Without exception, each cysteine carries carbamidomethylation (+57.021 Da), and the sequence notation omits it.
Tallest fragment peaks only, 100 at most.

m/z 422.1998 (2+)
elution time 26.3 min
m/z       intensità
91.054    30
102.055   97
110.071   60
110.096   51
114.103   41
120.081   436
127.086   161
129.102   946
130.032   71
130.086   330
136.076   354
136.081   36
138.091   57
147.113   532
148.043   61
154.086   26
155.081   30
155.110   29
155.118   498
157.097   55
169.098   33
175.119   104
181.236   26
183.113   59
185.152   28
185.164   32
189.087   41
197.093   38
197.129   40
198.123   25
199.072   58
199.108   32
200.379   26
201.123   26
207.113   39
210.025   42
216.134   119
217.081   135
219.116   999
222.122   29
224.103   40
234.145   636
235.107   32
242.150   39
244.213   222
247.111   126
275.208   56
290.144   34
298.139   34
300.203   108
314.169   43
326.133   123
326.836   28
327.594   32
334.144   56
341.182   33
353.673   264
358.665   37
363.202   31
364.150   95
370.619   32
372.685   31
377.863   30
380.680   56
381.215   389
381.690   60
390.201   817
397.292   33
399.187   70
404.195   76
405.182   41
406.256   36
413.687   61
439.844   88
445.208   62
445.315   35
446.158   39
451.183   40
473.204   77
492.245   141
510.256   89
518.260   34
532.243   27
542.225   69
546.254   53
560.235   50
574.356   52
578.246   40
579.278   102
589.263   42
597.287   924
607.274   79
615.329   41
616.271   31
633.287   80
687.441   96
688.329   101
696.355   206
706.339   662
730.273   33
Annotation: immonium E at 102.055; immonium F at 120.081; y1-H2O at 129.102; y1-NH3 at 130.086; y1 at 147.113; b2-CH4SO at 183.113; int. SE-CO at 189.087; int. SE-H2O at 199.072; int. FS-CO at 207.113; y2-H2O at 216.134; int. SE at 217.081; a2 at 219.116; y2 at 234.145; int. FS at 235.107; b2 at 247.111; y5-H2O++ at 290.144; b3 at 334.144; y3-H2O at 363.202; int. SEF at 364.150; y3 at 381.215; p-CH4SO++ at 390.201; b4-CH4SO at 399.187; p-NH3++ at 413.687; int. SEFS at 451.183; y4-H2O at 492.245; y4 at 510.256; b5-CH4SO at 546.254; y5-H2O at 579.278; y5 at 597.287; b6-CH4SO at 633.287; y6 at 696.355
Peptide call: M[+15.9949]VSEFSK
Confidence in the match: 99%
PTMs: oxidation on M1
Elemental formula: C36H58N8O13S
Theoretical neutral mass: 842.3844 Da
Share of listed intensity explained: 60%
Bonds covered: 6 of 6
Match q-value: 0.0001
Taxon: Entamoeba histolytica
Measured neutral mass: 842.385 Da
Order not shown by the fragments: none

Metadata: This sample is of Entamoeba histolytica HM-1:IMSS origin. Sample details: strain: HM-1:IMSS; material: trophozoites; genotype: empty vector (pEhEx-HA mock); treatment: DSP crosslinking; medium: BIS medium; extract: anti-HA co-immunoprecipitation eluate. The sample was digested using trypsin. Data acquired on Orbitrap Fusion Lumos.